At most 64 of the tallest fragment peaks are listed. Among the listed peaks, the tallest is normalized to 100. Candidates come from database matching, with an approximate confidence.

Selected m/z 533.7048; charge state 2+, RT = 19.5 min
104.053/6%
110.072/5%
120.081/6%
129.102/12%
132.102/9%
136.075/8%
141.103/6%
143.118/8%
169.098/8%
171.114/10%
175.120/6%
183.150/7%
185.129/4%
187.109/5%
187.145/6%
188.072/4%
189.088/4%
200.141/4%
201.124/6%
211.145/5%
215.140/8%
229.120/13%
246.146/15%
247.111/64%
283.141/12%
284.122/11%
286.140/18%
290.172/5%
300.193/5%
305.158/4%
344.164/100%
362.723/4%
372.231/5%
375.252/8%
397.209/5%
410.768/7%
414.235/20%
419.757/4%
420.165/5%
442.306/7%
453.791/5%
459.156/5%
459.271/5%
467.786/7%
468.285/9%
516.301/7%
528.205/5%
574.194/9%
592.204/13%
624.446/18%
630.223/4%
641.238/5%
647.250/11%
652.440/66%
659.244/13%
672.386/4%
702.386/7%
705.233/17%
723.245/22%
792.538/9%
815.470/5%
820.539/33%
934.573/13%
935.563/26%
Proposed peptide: DTGM[+15.9949]GGGMPPM
Confidence: 0.90
Competing matches: none found
Formula: C41H67N11O16S3
Monoisotopic mass: 1065.3929 Da
Error: +2.0 ppm
Matched intensity: 33%
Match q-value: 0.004
Marked peaks:
104.053/6% = Imm-M
110.072/5% = ?
120.081/6% = ?
129.102/12% = ?
132.102/9% = ?
136.075/8% = ?
141.103/6% = ?
143.118/8% = ?
169.098/8% = ?
171.114/10% = ?
175.120/6% = ?
183.150/7% = ?
185.129/4% = ?
187.109/5% = ?
187.145/6% = ?
188.072/4% = ?
189.088/4% = a2+
200.141/4% = ?
201.124/6% = ?
211.145/5% = ?
215.140/8% = ?
229.120/13% = ?
246.146/15% = ?
247.111/64% = y2+
283.141/12% = ?
284.122/11% = ?
286.140/18% = ?
290.172/5% = ?
300.193/5% = ?
305.158/4% = ?
344.164/100% = y3+
362.723/4% = ?
372.231/5% = ?
375.252/8% = ?
397.209/5% = ?
410.768/7% = ?
414.235/20% = ?
419.757/4% = ?
420.165/5% = ?
442.306/7% = ?
453.791/5% = ?
459.156/5% = ?
459.271/5% = ?
467.786/7% = ?
468.285/9% = ?
516.301/7% = ?
528.205/5% = b7-CH4SO+
574.194/9% = b7-H2O+
592.204/13% = b7+
624.446/18% = ?
630.223/4% = ?
641.238/5% = ?
647.250/11% = ?
652.440/66% = ?
659.244/13% = b8-CH4SO+
672.386/4% = ?
702.386/7% = ?
705.233/17% = b8-H2O+
723.245/22% = b8+
792.538/9% = ?
815.470/5% = ?
820.539/33% = ?
934.573/13% = ?
935.563/26% = ?

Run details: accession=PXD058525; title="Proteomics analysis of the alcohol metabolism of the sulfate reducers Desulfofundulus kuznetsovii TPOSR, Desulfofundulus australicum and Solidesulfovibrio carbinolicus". Recorded for this sample: organism: Desulfofundulus kuznetsovii; strain: TPOSR; material: cells; genotype: wild type; treatment: electron donor: butanol; dose: 5 mM; medium: sulfate basal medium with cobalt and vitamin B12; time: mid-exponential phase; setting: 55 °C. Enzymatic digestion was performed using trypsin. The instrument in this experiment was Orbitrap Exploris 480; ions were fragmented by HCD.